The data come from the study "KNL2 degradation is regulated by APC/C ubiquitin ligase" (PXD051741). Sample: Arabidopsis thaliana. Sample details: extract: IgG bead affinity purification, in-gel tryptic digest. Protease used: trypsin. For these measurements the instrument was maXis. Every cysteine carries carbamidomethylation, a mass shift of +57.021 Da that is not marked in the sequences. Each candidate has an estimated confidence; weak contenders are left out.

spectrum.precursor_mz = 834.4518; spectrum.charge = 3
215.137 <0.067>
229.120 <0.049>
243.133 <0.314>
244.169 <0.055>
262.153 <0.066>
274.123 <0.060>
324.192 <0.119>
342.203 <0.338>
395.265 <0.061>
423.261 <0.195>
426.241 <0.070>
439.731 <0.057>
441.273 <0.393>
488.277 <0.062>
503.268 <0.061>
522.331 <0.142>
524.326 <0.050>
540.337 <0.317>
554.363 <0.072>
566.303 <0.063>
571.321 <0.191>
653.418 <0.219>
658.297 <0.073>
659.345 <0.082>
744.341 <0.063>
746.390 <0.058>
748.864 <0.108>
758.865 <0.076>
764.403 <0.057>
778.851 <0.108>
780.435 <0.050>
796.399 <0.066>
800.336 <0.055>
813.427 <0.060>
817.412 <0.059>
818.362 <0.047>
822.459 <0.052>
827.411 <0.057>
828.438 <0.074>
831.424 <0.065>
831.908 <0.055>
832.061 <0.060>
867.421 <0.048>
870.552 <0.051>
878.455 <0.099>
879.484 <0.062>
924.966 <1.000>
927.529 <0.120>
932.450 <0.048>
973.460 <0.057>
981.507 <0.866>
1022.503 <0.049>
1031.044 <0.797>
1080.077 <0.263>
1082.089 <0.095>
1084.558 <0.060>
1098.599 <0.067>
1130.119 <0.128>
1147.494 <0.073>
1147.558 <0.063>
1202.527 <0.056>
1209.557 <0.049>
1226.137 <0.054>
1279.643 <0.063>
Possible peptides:
1. ELVVVLPDCLADHIGSLVPGIER [high]
Chemical formula: C111H185N29O34S; Theoretical neutral mass: 2500.3359 Da; Precursor mass error: -0.9 ppm; Matched intensity: 64%; Bond coverage: 7 of 22; Measured neutral mass: 2500.334 Da
What each peak is:
- a2, 215.137
- y4-NH3++, 229.120
- b2, 243.133
- int. CL, 274.123
- b3-H2O, 324.192
- b3, 342.203
- b4-H2O, 423.261
- b4, 441.273
- b5-H2O, 522.331
- b5, 540.337
- y5, 571.321
- b6, 653.418
- precursor-H2O+++, 828.438
- y16-H2O++, 867.421
- y17++, 924.966
- y9, 927.529
- y18++, 981.507
- y19++, 1031.044
- y21++, 1130.119